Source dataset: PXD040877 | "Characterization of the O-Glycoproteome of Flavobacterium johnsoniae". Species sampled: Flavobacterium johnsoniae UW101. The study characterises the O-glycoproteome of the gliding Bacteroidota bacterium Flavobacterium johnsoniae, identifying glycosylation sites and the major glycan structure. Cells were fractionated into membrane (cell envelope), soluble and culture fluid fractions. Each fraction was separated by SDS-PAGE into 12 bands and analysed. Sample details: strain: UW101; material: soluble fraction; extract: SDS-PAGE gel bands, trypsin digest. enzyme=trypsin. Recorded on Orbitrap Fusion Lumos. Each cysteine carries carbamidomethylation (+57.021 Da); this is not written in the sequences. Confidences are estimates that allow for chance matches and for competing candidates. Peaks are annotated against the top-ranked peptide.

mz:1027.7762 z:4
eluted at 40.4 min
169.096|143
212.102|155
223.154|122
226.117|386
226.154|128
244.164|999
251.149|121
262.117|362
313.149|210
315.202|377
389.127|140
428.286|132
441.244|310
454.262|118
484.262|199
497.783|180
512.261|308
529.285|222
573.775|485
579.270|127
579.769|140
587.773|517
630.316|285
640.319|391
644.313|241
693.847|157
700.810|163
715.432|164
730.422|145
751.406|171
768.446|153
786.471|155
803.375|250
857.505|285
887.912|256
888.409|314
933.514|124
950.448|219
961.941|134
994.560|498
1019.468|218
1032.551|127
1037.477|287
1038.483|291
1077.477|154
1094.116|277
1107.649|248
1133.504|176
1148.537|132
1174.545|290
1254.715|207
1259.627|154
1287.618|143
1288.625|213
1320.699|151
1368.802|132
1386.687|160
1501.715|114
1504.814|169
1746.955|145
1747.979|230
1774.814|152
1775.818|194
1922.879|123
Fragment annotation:
244.164	y2 +PK
315.202	y3 +A
428.286	y4 +I
715.432	y7 +SLS
786.471	y8 +A
857.505	y9 +A
994.560	y10 +H
497.783	y10(2+)
1107.649	y11 +I
1254.715	y12 +F
768.446	y15(2+) +PAI
1094.116	y21(2+)
262.117	b2 +FN
512.261	b4 +LH
640.319	b5 +Q
803.375	b6 +Y
950.448	b7 +F
1037.477	b8 +S
1174.545	b9 +H
587.773	b9(2+)
1287.618	b10 +I
644.313	b10(2+)
1386.687	b11 +V
693.847	b11(2+)
1774.814	b15
887.912	b15(2+)
226.154	y2-H2O
1019.468	b8-H2O
484.262	a4
1259.627	a10
169.096	internal-PA
212.102	internal-PN
223.154	internal-LH-CO
226.117	internal-PQ
251.149	internal-LH
313.149	internal-PQS
389.127	internal-SGED
441.244	internal-PQSK
888.409	b15(2+) 13C
1038.483	b8 13C
1288.625	b10 13C
1775.818	b15 13C
Rank 1: FNLHQYFSHIVSGEDFPQSKPNPAIFIHAASLSIAPK
Confidence in the match: confident
Competing matches: -
Chemical formula: C192H283N49O52
Calculated monoisotopic mass: 4107.1007 Da
Matched intensity: 74%
Bond coverage: 21 of 36
From protein: HAD-superfamily hydrolase, subfamily IA, variant 3 (Fjoh_2777, A5FG63)
Position in protein: 125-161
Organism: Flavobacterium johnsoniae
Precursor neutral mass: 4107.076 Da